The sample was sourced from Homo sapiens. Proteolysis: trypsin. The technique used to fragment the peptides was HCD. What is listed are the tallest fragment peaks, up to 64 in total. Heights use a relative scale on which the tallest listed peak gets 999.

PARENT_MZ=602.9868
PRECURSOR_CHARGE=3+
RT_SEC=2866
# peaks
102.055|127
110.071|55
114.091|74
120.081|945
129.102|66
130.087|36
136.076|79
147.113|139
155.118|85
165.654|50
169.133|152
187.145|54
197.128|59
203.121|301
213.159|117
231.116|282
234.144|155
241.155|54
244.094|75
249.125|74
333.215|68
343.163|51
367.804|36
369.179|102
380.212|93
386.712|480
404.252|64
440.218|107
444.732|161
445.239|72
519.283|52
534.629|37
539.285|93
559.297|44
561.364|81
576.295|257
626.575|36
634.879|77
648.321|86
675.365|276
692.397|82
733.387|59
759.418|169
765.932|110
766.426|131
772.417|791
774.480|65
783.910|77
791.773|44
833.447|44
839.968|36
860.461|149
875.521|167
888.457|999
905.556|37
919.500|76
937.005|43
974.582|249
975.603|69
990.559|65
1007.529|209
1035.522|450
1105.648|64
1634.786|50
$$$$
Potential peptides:
- [+42.0106]-VVARGSFEFPVGDAVSK [99%]
Formula: C82H127N21O25; Calculated mass: 1805.9312 Da; Bond coverage: 12 of 16
Peaks accounted for:
* 102.06 = E immonium
* 114.09 = a1
* 120.08 = F immonium
* 129.10 = y1-H2O
* 130.09 = y1-NH3
* 147.11 = y1
* 169.13 = internal PV-CO
* 197.13 = internal PV
* 213.16 = a2
* 234.14 = y2
* 241.16 = b2
* 244.09 = internal GDA
* 333.22 = y3
* 343.16 = internal VGDA
* 369.18 = internal PVGD
* 380.21 = b7++
* 386.71 = y8++
* 404.25 = y4
* 444.73 = b8++
* 519.28 = y5
* 539.29 = internal PVGDAV
* 576.30 = y6
* 675.37 = y7
* 759.42 = b7
* 772.42 = y8
* 783.91 = y15++
* 833.45 = y16++
* 860.46 = a8
* 888.46 = b8
* 919.50 = y9
* 1007.53 = a9
* 1035.52 = b9